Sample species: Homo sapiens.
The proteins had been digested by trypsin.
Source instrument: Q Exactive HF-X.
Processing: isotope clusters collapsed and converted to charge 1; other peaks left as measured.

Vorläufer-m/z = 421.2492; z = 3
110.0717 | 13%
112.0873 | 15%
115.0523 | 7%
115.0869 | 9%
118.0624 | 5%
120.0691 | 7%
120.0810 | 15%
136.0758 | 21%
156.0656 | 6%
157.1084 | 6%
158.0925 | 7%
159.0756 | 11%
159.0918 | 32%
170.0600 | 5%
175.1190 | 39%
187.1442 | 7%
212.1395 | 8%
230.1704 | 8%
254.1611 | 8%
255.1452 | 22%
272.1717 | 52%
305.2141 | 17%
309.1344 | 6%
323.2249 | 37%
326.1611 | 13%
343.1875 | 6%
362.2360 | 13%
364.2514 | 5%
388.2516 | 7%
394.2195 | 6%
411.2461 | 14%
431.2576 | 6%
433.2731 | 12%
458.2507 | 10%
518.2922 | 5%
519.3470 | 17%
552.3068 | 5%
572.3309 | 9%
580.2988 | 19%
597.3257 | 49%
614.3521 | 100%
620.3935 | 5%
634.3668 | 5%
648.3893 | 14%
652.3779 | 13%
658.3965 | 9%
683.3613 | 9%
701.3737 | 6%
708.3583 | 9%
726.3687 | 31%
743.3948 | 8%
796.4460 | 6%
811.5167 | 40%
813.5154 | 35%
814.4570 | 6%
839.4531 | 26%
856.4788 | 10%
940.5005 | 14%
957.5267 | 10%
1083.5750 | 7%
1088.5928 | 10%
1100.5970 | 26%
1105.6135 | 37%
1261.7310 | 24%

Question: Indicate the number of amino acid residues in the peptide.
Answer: It contains 7 residues.

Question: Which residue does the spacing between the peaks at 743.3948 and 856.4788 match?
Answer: Observed 113.0840, residue mass 113.0841, matched to leucine or isoleucine (L/I).

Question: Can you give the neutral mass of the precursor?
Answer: By the relation M = (m/z − 1.00728) × 3, M is 1260.726 Da.

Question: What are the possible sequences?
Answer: [TMTpro]-TLEWRPR
Probability: 0.98

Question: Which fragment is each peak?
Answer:
175.1190	y1
272.1717	y2
614.3521	y4
743.3948	y5
856.4788	y6
519.3470	b2
648.3893	b3
157.1084	y1-H2O
158.0925	y1-NH3
254.1611	y2-H2O
255.1452	y2-NH3
411.2461	y3-NH3
597.3257	y4-NH3
726.3687	y5-NH3
839.4531	y6-NH3
620.3935	a3
1261.7310	precursor
343.1875	internal WR
112.0873	imm R-NH3
159.0918	imm W
305.2141	whole tag

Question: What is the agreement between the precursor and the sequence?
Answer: That is an error of -0.5 ppm, since the calculated m/z is 421.2494.